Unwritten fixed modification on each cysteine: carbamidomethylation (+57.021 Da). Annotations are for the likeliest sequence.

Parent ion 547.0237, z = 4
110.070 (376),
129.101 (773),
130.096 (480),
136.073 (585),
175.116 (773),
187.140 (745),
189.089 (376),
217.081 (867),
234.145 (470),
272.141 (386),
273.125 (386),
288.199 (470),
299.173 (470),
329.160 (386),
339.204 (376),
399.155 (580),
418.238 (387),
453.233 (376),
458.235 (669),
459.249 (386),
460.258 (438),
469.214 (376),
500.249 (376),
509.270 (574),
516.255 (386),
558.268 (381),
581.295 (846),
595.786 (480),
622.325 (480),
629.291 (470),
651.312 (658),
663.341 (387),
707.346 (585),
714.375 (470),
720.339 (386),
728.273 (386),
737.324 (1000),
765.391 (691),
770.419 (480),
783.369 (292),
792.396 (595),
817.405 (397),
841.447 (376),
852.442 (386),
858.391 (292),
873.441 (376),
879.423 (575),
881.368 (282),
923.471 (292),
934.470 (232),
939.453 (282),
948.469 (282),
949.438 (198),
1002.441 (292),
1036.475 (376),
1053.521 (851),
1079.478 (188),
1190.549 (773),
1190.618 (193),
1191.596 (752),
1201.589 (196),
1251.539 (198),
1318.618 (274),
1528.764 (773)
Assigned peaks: immonium H = 110.070; immonium Y = 136.073; y1 = 175.116; b3 = 299.173; y3 = 418.238; b11-NH3++ = 558.268; y4 = 581.295; y9++ = 595.786; y10-NH3++ = 651.312; y11-H2O++ = 707.346; y7 = 939.453; b17++ = 948.469; y8-NH3 = 1036.475; y8 = 1053.521; y9 = 1190.549; y10 = 1318.618; y12 = 1528.764
Proposed peptides:
1) LGQSEAAPLQHNMNIYKDR (99%)
PTMs: none; Chemical formula: C93H149N29O30S; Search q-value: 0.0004; Measured neutral mass: 2184.066 Da; Order not shown by the fragments: L1-Q3, S4-A7, P8-L9, M13-I15

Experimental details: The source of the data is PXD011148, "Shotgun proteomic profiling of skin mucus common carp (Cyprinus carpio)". The sample is from Cyprinus carpio. Protein digestion was performed with trypsin. Spectra from TripleTOF 5600.